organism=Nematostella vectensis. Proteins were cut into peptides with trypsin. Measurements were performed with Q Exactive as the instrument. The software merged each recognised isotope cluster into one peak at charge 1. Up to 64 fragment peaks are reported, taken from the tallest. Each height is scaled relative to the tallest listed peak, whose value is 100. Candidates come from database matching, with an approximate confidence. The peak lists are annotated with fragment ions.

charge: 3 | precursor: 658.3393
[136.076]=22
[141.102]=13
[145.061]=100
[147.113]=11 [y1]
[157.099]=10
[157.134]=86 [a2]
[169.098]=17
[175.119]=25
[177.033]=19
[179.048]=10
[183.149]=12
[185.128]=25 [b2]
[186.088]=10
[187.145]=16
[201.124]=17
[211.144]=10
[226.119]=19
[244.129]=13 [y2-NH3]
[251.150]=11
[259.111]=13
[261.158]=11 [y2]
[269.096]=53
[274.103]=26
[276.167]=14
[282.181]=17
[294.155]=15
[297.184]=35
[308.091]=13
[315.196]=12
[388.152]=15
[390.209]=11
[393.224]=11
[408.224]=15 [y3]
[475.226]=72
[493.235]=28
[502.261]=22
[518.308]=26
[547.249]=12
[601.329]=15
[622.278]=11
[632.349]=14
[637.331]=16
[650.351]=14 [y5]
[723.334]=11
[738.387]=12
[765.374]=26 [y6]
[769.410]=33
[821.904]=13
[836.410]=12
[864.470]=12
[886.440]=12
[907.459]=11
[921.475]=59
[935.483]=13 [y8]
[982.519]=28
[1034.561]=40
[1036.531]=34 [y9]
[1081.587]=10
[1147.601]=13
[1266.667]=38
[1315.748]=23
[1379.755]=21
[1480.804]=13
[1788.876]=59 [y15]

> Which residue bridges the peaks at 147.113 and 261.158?
The match is asparagine (N): gap 114.045, residue mass 114.043.

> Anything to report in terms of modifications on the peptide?
No.

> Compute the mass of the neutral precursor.
That works out to 1971.996 Da: (m/z − 1.00728) × 3.

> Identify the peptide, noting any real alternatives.
AIFSDKFQTGLDLEFNK (confident)

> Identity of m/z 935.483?
m/z 935.483 represents y8, namely the last 8 residues (GLDLEFNK), charge 1+.

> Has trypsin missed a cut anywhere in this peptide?
1 missed, following K6.

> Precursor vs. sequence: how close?
Since the calculated m/z is 658.3387, the error works out to +1.0 ppm.